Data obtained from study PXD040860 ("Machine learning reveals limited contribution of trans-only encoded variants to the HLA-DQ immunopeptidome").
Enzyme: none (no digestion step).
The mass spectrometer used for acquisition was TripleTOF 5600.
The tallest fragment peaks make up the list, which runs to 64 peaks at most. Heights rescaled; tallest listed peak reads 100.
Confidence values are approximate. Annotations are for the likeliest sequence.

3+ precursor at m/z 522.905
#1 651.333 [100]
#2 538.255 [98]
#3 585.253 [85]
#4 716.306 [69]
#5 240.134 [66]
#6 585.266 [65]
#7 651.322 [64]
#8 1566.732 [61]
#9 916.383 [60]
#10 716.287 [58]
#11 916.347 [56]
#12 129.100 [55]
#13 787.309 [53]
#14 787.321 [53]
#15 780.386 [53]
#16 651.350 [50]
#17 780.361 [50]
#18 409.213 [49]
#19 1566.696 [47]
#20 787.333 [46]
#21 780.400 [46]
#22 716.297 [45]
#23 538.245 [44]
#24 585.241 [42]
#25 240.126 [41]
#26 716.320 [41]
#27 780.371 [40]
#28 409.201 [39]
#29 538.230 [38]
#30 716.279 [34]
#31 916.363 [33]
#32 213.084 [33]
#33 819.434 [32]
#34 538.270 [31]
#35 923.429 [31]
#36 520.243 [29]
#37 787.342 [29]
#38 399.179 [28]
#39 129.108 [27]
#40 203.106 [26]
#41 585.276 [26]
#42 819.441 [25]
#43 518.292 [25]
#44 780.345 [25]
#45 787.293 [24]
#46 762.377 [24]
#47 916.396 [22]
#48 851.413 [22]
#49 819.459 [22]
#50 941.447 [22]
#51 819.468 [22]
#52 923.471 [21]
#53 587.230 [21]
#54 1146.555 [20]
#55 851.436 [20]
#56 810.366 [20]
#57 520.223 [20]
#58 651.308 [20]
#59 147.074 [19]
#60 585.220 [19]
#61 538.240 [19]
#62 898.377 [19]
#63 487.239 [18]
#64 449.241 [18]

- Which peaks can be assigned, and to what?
  y3 +KFD 409.213 | y4 +E 538.255 | y5 +I 651.333 | y6 +E 780.371 | y7 +A 851.413 | b5 585.253 | b6 +M 716.287 | b7 +A 787.333 | b8 +E 916.363 | y4-H2O 520.243 | y6-H2O 762.377 | b8-H2O 898.377 | parent 1566.696 | IEKF internal 518.292

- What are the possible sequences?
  {"[Acetyl]-SDKPDMAEIEKFD": "99%"}

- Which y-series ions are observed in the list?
  y3, y4, y5, y6 and y7.

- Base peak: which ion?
  What appears at m/z 651.333 is y5, namely the last 5 residues (IEKFD), charge 1+.

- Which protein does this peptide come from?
  Thymosin beta-4 (TMSB4X, P62328), residues 2 to 14.

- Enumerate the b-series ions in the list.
  b5, b6, b7 and b8.